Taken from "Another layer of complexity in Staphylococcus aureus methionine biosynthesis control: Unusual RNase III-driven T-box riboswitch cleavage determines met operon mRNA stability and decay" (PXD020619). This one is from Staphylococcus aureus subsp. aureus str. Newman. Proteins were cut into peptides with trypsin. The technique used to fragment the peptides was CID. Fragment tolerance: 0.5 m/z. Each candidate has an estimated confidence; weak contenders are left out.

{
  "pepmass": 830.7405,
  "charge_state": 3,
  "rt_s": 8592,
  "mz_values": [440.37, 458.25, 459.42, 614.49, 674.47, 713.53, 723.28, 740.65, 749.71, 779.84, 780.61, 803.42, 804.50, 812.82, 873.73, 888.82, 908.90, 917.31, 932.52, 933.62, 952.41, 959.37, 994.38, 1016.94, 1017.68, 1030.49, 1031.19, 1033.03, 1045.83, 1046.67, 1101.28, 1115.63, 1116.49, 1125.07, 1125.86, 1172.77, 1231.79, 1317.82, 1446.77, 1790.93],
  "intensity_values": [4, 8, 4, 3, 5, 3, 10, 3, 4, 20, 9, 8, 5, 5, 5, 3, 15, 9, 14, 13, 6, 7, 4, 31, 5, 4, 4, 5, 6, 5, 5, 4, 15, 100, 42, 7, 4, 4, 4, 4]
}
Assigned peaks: 614.49 y5, 713.53 y6, 749.71 y13++, 873.73 y15++, 917.31 y16++, 1030.49 y18++, 908.90 y16-NH3++
Ranked matches:
1. DSEVLNSTFGC(cam)DPLEIVQTISR(+10) (tentative, 50%)
2. none of these (tentative, 50%)